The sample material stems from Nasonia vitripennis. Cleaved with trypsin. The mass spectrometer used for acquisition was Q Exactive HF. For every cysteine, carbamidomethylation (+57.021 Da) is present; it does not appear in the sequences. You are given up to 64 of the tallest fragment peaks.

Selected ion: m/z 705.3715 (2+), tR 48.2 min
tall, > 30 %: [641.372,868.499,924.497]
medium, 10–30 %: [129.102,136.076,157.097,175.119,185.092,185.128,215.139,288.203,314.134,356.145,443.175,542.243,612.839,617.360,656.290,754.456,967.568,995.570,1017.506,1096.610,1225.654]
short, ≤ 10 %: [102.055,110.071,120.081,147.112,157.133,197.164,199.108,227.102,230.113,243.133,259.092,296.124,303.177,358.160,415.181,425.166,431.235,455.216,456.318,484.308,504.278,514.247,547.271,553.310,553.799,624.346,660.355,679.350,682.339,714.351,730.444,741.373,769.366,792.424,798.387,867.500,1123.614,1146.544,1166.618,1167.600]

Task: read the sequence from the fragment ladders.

In neutral form, the 2+ precursor at m/z 705.3715 has a mass of 1408.728 Da.

Starting from water plus a proton (19.018), the y series reads from the C-terminus:
y1 175.119: +156.101 = R
y2 303.177: +128.058 = Q
y3 431.235: +128.058 = Q
y5 641.372: +210.137 = a mass that would fit L/I + P
y6 754.456: +113.084 = L/I
y7 868.499: +114.043 = N
y8 967.568: +99.069 = V
y9 1096.610: +129.042 = E
y10 1225.654: +129.044 = E
Gap from the last y ion to MH+: 184.08 = a mass that would fit P + S

Series: b; read from: N-terminus; start: a proton (1.007):
b2 185.092: +184.085 = a mass that would fit P + S
b3 314.134: +129.042 = E
b4 443.175: +129.041 = E
b5 542.243: +99.068 = V
b6 656.290: +114.047 = N
b7 769.366: +113.076 = L/I

Combined: [184.085]EEVNL[210.137]QQR. These steps give only the mass of each gap. L = Leu or Ile.

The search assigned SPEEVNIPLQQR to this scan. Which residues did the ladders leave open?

184.085: SP, 184.085 by calculation
210.137: PL, 210.137 by calculation
The whole peptide comes to 1408.731 Da, against 1408.728 measured.

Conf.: high
Annotated peaks: 641.372: y5, 868.499: y7, 443.175: b4, 967.568: y8, 185.092: b2, 314.134: b3, 157.097: a2, 754.456: y6, 1096.610: y9, 1225.654: y10, 175.119: y1, 542.243: b5, 356.145: internal-PEE, 656.290: b6, 227.102: internal-PE, 769.366: b7, 514.247: a5, 102.055: imm. E, 455.216: internal-PEEV, 296.124: b3-H2O, 358.160: internal-EEV, 259.092: internal-EE, 624.346: y5-NH3, 415.181: a4, 682.339: internal-PEEVNI, 425.166: b4-H2O, 303.177: y2, 199.108: internal-PE-CO, 431.235: y3, 741.373: a7
Looks chimeric with: ALTQAGHIISEIR, 2+, precursor 704.90. Ions: 185.128: b2, 288.203: y2, 504.278: y4, 617.360: y5, 679.350: b7, 730.444: y6, 867.500: y7, 1123.614: y10